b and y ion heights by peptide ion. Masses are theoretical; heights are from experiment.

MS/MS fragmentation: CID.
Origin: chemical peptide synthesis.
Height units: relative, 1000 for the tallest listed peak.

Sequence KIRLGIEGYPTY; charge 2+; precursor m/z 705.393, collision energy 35
[242.186,20] "b(2)"
[283.129,60] "y(2)"
[380.182,420] "y(3)"
[398.287,40] "b(3)"
[511.371,20] "b(4)"
[515.806,80] "b(9)^2"
[543.245,60] "y(4)"
[564.332,110] "b(10)^2"
[568.393,30] "b(5)"
[584.803,20] "y(10)^2"
[600.266,170] "y(5)"
[614.856,470] "b(11)^2"
[641.346,40] "y(11)^2"
[681.477,110] "b(6)"
[729.309,20] "y(6)"
[810.520,220] "b(7)"
[867.541,50] "b(8)"
[899.415,20] "y(8)"
[1012.499,60] "y(9)"
[1030.604,1000] "b(9)"
[1127.657,10] "b(10)"
[1168.600,50] "y(10)"
[1228.705,20] "b(11)"
[1281.684,60] "y(11)"

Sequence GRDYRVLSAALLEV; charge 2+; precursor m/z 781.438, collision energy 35
[329.157,474] "b(3)"
[430.741,18] "b(7)^2"
[474.257,53] "b(8)^2"
[492.220,53] "b(4)"
[509.775,88] "b(9)^2"
[535.832,35] "y(10)^2"
[544.334,53] "y(5)"
[545.294,158] "b(10)^2"
[601.836,526] "b(11)^2"
[648.321,53] "b(5)"
[658.378,649] "b(12)^2"
[674.877,35] "y(12)^2"
[702.403,53] "y(7)"
[722.899,965] "b(13)^2"
[747.390,35] "b(6)"
[752.928,175] "y(13)^2"
[860.474,53] "b(7)"
[1070.657,35] "y(10)"
[1089.580,18] "b(10)"
[1202.664,18] "b(11)"
[1233.720,1000] "y(11)"
[1348.747,105] "y(12)"

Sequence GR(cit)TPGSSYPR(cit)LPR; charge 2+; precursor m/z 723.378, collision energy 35
[215.114,10] "b(2)"
[272.172,150] "y(2)"
[316.162,230] "b(3)"
[385.256,80] "y(3)"
[401.732,10] "y(6)^2"
[445.248,10] "y(7)^2"
[470.236,10] "b(5)"
[531.254,10] "b(10)^2"
[542.341,30] "y(4)"
[557.268,70] "b(6)"
[565.801,690] "y(10)^2"
[616.325,450] "y(11)^2"
[636.323,20] "b(12)^2"
[639.394,490] "y(5)"
[644.300,50] "b(7)"
[694.868,60] "y(12)^2"
[802.457,150] "y(6)"
[807.363,150] "b(8)"
[889.489,100] "y(7)"
[904.416,10] "b(9)"
[976.521,30] "y(8)"
[1033.542,30] "y(9)"
[1061.501,60] "b(10)"
[1130.595,1000] "y(10)"
[1174.585,230] "b(11)"
[1231.643,90] "y(11)"
[1271.638,40] "b(12)"

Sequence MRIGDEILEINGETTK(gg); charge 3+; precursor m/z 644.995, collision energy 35
[261.156,490] "y(1)"
[288.149,40] "b(2)"
[362.203,470] "y(2)"
[382.183,20] "y(6)^2"
[401.233,30] "b(3)"
[408.208,90] "b(7)^2"
[438.725,110] "y(7)^2"
[458.254,20] "b(4)"
[463.251,380] "y(3)"
[464.750,330] "b(8)^2"
[503.246,90] "y(8)^2"
[529.271,970] "b(9)^2"
[559.788,150] "y(9)^2"
[573.281,80] "b(5)"
[585.813,1000] "b(10)^2"
[592.294,100] "y(4)"
[616.330,60] "y(10)^2"
[649.315,20] "y(5)"
[671.345,80] "b(12)^2"
[680.851,20] "y(11)^2"
[702.324,110] "b(6)"
[735.867,230] "b(13)^2"
[738.365,20] "y(12)^2"
[763.358,680] "y(6)"
[786.390,340] "b(14)^2"
[815.408,470] "b(7)"
[823.418,40] "y(14)^2"
[836.914,480] "b(15)^2"
[876.442,350] "y(7)"
[901.468,40] "y(15)^2"
[928.492,190] "b(8)"
[1005.485,220] "y(8)"
[1057.535,270] "b(9)"
[1118.569,40] "y(9)"
[1170.619,30] "b(10)"

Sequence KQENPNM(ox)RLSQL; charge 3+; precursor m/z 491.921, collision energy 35
[260.160,20] "y(2)"
[347.193,40] "y(3)"
[356.175,20] "b(6)^2"
[429.692,50] "b(7)^2"
[439.232,10] "y(7)^2"
[460.277,20] "y(4)"
[500.246,40] "b(4)"
[507.743,40] "b(8)^2"
[564.285,150] "b(9)^2"
[607.801,110] "b(10)^2"
[616.378,20] "y(5)"
[671.830,1000] "b(11)^2"
[763.413,20] "y(6)"

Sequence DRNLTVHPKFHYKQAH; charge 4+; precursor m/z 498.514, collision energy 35
[156.077,146] "y(1)"
[227.114,45] "y(2)"
[242.137,11] "y(4)^2"
[272.135,34] "b(2)"
[300.659,34] "b(5)^2"
[311.835,11] "b(8)^3"
[323.669,180] "y(5)^2"
[355.172,56] "y(3)"
[386.178,247] "b(3)"
[392.198,45] "y(6)^2"
[403.556,22] "b(10)^3"
[418.722,393] "b(7)^2"
[431.560,371] "y(10)^3"
[449.242,247] "b(11)^3"
[464.583,56] "y(11)^3"
[465.733,337] "y(7)^2"
[467.249,67] "b(8)^2"
[483.267,292] "y(4)"
[503.597,67] "b(12)^3"
[529.780,56] "y(8)^2"
[531.296,45] "b(9)^2"
[535.960,22] "y(13)^3"
[546.295,67] "b(13)^3"
[573.974,34] "y(14)^3"
[578.307,1000] "y(9)^2"
[588.981,124] "b(14)^3"
[600.310,135] "b(5)"
[604.830,34] "b(10)^2"
[612.660,742] "b(15)^3"
[626.008,34] "y(15)^3"
[646.331,270] "y(5)"
[673.360,315] "b(11)^2"
[696.370,67] "y(11)^2"
[699.378,674] "b(6)"
[746.894,22] "y(12)^2"
[754.891,67] "b(12)^2"
[783.390,56] "y(6)"
[818.939,45] "b(13)^2"
[836.437,146] "b(7)"
[930.458,67] "y(7)"
[1058.553,11] "y(8)"

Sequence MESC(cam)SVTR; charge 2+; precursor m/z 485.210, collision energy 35
[175.119,29] "y(1)"
[261.090,353] "b(2)"
[276.167,88] "y(2)"
[348.122,118] "b(3)"
[355.169,29] "y(6)^2"
[375.235,44] "y(3)"
[419.690,88] "y(7)^2"
[462.267,397] "y(4)"
[508.153,29] "b(4)"
[595.185,15] "b(5)"
[622.298,147] "y(5)"
[694.253,29] "b(6)"
[709.330,1000] "y(6)"
[795.301,29] "b(7)"
[838.372,177] "y(7)"